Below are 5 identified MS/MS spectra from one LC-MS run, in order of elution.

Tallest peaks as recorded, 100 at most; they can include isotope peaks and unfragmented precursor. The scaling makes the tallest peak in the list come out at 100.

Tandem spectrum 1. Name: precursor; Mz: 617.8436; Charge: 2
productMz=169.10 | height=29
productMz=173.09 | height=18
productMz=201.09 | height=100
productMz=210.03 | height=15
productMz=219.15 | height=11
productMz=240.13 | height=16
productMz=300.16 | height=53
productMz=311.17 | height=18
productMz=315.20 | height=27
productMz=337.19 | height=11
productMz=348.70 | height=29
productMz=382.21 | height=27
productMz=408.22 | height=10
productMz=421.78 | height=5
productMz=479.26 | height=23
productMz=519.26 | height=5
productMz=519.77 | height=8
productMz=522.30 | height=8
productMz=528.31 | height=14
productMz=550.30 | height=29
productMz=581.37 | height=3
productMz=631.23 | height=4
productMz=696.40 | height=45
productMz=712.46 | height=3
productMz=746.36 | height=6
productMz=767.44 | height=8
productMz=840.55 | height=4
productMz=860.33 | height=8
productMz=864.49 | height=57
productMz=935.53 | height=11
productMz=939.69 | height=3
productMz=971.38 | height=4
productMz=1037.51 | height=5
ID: AEVAPAPAAAAPAK
Estimated confidence: 0.99
Labelled peaks: internal AP at 169.10 | a2 at 173.09 | b2 at 201.09 | internal APA at 240.13 | b3 at 300.16 | internal APAA at 311.17 | y3 at 315.20 | internal APAP at 337.19 | y8++ at 348.70 | internal PAAAA at 382.21 | internal PAPAA at 408.22 | internal PAPAAA at 479.26 | y6 at 528.31 | y8 at 696.40 | y9 at 767.44 | y10 at 864.49 | y11 at 935.53

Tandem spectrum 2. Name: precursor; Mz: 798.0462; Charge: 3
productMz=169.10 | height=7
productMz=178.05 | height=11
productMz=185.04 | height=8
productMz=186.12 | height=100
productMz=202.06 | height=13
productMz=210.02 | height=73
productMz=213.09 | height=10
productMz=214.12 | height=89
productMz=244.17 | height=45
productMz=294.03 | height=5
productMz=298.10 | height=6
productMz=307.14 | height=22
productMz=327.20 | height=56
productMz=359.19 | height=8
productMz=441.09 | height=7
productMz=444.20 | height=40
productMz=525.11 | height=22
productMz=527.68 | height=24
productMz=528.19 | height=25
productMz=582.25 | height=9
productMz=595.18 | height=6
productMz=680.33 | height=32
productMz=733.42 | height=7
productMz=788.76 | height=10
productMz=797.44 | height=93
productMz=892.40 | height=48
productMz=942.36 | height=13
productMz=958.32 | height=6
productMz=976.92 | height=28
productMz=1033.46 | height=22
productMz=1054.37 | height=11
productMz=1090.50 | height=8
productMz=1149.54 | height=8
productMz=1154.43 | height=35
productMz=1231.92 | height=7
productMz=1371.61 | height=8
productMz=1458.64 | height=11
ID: NVIIWGNHSSTQYPDVHHC(cam)K
Estimated confidence: 0.90
Labelled peaks: a2 at 186.12 | internal PD at 213.09 | b2 at 214.12 | internal HC(cam) at 298.10 | y2 at 307.14 | b3 at 327.20 | y3 at 444.20 | y5 at 680.33 | y7 at 892.40 | y16++ at 976.92 | y17++ at 1033.46 | y11 at 1371.61 | y12 at 1458.64

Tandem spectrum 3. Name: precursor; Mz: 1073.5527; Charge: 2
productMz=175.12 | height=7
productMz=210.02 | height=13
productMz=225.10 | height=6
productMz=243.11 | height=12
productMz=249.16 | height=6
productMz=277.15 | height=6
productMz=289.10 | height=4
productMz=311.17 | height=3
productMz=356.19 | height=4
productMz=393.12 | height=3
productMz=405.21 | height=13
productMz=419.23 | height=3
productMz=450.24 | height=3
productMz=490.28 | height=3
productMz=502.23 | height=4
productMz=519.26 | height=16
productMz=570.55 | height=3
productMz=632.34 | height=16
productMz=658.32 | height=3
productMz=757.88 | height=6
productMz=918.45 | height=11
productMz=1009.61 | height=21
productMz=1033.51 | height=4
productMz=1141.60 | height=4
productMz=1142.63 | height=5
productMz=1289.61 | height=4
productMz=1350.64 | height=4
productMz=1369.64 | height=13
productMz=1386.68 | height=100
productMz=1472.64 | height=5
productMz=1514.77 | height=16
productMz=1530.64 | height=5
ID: YIQNIKPNGGTNINEALMR
Estimated confidence: 0.90
Labelled peaks: y1 at 175.12 | internal QN at 243.11 | a2 at 249.16 | b2 at 277.15 | internal IQN at 356.19 | b3 at 405.21 | y4 at 490.28 | b4-NH3 at 502.23 | b4 at 519.26 | b5 at 632.34 | y14++ at 757.88 | y12 at 1289.61 | y13-NH3 at 1369.64 | y13 at 1386.68 | y14 at 1514.77

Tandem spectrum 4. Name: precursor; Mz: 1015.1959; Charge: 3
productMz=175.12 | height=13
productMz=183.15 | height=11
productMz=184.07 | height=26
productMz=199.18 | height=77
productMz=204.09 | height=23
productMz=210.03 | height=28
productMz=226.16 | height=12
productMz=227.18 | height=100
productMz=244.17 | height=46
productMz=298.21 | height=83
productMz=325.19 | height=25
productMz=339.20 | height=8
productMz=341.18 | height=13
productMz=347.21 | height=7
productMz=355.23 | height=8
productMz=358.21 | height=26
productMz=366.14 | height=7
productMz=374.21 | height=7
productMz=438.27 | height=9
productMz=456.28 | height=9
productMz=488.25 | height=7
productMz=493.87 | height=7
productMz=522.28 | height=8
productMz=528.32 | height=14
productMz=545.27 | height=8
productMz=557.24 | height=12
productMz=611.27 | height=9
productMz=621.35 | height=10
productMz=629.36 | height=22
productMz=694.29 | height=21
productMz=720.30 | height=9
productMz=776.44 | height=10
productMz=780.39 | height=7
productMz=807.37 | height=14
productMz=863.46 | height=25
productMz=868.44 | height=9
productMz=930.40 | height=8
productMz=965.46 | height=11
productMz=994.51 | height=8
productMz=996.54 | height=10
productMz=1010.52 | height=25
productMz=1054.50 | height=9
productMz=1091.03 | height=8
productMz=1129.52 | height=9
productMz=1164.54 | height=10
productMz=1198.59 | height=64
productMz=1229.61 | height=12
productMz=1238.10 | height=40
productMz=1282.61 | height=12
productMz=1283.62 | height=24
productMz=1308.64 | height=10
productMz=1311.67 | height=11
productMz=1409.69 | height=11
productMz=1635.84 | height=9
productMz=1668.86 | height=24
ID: LIALGTPGTWDHITQQIGMFSFTGLNPK
Estimated confidence: 0.90
Source protein: Aspartate aminotransferase (LOC106564367, A0ABM3CJZ4)
Species: Salmo salar
Labelled peaks: a2 at 199.18 | y2-H2O at 226.16 | b2 at 227.18 | y2 at 244.17 | b3 at 298.21 | internal LNP at 325.19 | y3-NH3 at 341.18 | internal IALG at 355.23 | y3 at 358.21 | y5 at 528.32 | internal PGTWD at 557.24 | y6 at 629.36 | internal PGTWDH at 694.29 | y7 at 776.44 | y8 at 863.46 | y9 at 1010.52 | y11 at 1198.59 | y22-NH3++ at 1229.61 | y22++ at 1238.10 | y24-NH3++ at 1308.64 | y12 at 1311.67 | y15 at 1668.86

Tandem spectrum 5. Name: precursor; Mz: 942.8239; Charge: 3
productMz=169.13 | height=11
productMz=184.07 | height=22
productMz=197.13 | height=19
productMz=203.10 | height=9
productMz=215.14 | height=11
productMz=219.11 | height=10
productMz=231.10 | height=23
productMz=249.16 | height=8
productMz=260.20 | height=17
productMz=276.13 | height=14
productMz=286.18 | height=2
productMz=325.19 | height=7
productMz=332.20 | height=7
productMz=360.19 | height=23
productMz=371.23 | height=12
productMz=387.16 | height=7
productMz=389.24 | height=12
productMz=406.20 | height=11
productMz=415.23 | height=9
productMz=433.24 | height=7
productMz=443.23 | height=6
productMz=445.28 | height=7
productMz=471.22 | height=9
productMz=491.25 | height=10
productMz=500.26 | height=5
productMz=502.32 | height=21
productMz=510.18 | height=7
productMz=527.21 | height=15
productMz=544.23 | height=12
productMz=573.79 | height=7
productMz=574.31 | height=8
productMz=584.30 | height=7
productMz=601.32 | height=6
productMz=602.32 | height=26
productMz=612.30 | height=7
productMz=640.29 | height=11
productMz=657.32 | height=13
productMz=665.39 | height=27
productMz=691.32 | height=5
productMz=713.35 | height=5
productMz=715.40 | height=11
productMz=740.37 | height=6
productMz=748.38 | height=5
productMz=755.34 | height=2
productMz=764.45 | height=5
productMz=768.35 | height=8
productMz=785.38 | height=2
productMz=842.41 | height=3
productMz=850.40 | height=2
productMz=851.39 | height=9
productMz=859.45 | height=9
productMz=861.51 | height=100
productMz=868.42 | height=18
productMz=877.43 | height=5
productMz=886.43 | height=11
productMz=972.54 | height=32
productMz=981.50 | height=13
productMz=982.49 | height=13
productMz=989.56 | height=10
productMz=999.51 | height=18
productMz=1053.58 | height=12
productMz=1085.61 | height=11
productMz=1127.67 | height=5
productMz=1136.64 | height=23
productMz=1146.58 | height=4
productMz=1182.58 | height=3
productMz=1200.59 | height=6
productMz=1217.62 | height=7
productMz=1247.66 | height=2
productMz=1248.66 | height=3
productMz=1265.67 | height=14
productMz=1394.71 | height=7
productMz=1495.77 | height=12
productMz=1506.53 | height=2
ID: LSDNNIQTIFAITEEFQPVYLELK at M+1
Estimated confidence: 0.90
Labelled peaks: internal PV-CO at 169.13 | internal PV at 197.13 | internal TE-CO at 203.10 | internal TI at 215.14 | internal FA at 219.11 | internal TE at 231.10 | y2 at 260.20 | internal FQ at 276.13 | internal AIT at 286.18 | internal QPV at 325.19 | internal IFA at 332.20 | internal PVY at 360.19 | y3-H2O at 371.23 | y3 at 389.24 | internal TIFA at 433.24 | internal IFAI at 445.28 | y4 at 502.32 | b5-NH3 at 527.21 | b5 at 544.23 | internal PVYLE at 602.32 | b6-NH3 at 640.29 | b6 at 657.32 | y5 at 665.39 | internal PVYLEL at 715.40 | y12++ at 748.38 | y6 at 764.45 | b7-NH3 at 768.35 | b7 at 785.38 | y7 at 861.51 | b8-H2O at 868.42 | b8 at 886.43 | y8-NH3 at 972.54 | b9-H2O at 981.50 | b9-NH3 at 982.49 | y8 at 989.56 | b9 at 999.51 | y9 at 1136.64 | b10 at 1146.58 | b11-NH3 at 1200.59 | b11 at 1217.62 | y10-H2O at 1247.66 | y10-NH3 at 1248.66 | y10 at 1265.67 | y11 at 1394.71 | y12 at 1495.77

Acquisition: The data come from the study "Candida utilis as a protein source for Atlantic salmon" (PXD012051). Organism: Salmo salar. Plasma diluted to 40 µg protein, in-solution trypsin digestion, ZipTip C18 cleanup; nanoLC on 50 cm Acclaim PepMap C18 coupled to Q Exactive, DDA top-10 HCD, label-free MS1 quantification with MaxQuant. Sample details: material: blood plasma. The protein sample was treated with trypsin for digestion. Run on Q Exactive.